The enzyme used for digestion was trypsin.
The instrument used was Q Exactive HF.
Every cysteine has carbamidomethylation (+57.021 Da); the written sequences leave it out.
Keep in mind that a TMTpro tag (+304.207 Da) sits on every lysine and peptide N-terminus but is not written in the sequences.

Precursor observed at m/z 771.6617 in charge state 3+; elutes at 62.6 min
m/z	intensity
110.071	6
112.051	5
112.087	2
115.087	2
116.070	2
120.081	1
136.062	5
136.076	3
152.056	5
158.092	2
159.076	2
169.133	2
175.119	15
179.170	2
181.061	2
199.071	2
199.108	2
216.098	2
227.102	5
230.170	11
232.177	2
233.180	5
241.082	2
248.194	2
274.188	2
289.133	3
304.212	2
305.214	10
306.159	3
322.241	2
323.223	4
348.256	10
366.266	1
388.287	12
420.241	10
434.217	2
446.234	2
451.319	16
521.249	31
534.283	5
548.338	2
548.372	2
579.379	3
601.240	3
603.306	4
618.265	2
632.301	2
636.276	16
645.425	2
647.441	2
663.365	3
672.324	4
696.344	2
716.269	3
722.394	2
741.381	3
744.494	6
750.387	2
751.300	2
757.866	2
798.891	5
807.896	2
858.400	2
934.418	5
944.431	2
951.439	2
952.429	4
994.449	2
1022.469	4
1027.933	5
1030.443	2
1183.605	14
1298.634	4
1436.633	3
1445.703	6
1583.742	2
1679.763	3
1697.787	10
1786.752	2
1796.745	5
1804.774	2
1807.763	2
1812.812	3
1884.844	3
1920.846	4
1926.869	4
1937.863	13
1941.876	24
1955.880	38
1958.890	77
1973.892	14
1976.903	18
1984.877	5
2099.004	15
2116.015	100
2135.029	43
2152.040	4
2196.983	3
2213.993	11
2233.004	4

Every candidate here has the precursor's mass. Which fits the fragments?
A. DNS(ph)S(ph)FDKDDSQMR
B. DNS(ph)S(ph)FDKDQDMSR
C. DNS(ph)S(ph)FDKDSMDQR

Selected: A, DNS(ph)S(ph)FDKDDSQMR.

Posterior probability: 99%
Ions assigned: 112.087 immonium R-NH3; 120.081 immonium F; 158.092 y1-NH3; 175.119 y1; 289.133 y2-NH3; 305.214 cleaved tag; 306.159 y2; 420.241 b1; 434.217 y3; 521.249 y4; 534.283 b2; 603.306 b3-H3PO4; 618.265 y5-H2O; 636.276 y5; 751.300 y6; 757.866 y10-H3PO4++; 1183.605 y7; 1298.634 y8; 1445.703 y9